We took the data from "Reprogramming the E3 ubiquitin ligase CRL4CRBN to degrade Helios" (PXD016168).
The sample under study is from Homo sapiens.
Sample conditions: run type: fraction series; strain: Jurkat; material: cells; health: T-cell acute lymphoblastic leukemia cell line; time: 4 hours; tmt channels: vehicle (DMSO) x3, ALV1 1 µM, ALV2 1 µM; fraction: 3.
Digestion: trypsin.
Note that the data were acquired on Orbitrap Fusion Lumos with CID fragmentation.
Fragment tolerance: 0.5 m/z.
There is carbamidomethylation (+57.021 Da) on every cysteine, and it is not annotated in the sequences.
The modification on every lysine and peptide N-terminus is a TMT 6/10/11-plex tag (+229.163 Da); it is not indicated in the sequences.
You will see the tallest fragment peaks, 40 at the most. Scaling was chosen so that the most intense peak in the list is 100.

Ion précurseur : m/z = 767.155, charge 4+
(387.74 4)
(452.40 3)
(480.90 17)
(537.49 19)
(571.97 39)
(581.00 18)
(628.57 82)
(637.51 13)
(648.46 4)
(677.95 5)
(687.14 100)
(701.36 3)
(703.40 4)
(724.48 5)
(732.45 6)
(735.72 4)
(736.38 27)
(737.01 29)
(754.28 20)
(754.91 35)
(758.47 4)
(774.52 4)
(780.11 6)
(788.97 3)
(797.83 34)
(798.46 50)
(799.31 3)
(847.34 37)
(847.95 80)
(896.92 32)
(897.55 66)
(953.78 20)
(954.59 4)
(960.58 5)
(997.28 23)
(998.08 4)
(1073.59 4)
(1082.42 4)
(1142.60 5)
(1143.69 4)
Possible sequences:
* TATSLAEGLSLVVSPDSIHSVAPENEGR	good
PTMs: only the fixed ones; Molecular formula: C128[13C]4H218N35[15N]O47; Matched intensity: 48%; Bonds covered: 11 of 27; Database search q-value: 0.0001; Protein: Transmembrane protein 43 (TMEM43, Q9BTV4); Species: Homo sapiens; Measured neutral mass: 3064.591 Da; Order not fixed by the main ion series: T1-L5, E7-G8, P15-D16, S17-A22, P23-R28
Explained peaks:
701.36 y6
648.46 y12^2
797.83 y15^2
847.34 y16^2
896.92 y17^2
953.78 y18^2
997.28 y19^2
703.40 b5
774.52 b6
960.58 b8
480.90 b8^2
1073.59 b9
537.49 b9^2
581.00 b10^2
637.51 b11^2
687.14 b12^2
736.38 b13^2
780.11 b14^2
1142.60 b10-H2O
754.28 y14^2 or y7-H2O
1143.69 b10-H2O iso1